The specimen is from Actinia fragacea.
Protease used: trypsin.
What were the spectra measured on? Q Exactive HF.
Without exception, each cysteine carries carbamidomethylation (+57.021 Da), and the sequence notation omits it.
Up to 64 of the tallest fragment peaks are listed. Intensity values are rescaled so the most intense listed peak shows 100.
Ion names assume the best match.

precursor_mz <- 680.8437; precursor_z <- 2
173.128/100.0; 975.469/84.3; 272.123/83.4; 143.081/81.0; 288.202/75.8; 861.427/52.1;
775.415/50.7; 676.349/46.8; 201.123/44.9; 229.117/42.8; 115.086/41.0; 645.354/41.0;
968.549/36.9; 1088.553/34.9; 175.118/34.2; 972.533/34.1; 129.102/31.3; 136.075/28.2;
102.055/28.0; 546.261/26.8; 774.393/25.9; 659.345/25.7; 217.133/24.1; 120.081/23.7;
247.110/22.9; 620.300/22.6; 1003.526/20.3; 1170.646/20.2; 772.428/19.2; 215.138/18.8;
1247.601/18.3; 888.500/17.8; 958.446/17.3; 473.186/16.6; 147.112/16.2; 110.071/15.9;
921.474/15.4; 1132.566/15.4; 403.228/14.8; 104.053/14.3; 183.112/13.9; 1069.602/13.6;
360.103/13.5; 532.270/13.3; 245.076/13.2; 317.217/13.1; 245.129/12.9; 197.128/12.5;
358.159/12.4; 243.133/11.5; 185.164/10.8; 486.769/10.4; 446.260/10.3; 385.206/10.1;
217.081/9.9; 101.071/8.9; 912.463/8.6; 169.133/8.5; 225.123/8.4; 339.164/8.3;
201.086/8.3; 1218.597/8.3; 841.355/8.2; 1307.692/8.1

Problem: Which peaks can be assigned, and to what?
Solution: 102.06: immonium E, 129.10: y1-H2O, 147.11: y1, 201.12: a2, 229.12: b2, 317.22: y3, 358.16: b3, 446.26: y4, 473.19: b4, 676.35: y6, 775.42: y7, 888.50: y8, 1003.53: y9, 1132.57: y10, 1247.60: y11

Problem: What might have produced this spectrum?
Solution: LDEDLVTEEGLK
Confidence: 0.99
Likely co-fragmented peptide: AAELNSELEDLR, charge 2, m/z 680.34; its peaks: 143.08: b2, 175.12: y1, 272.12: b3, 288.20: y2, 385.21: b4, 403.23: y3, 532.27: y4, 645.35: y5, 774.39: y6, 861.43: y7, 975.47: y8, 1088.55: y9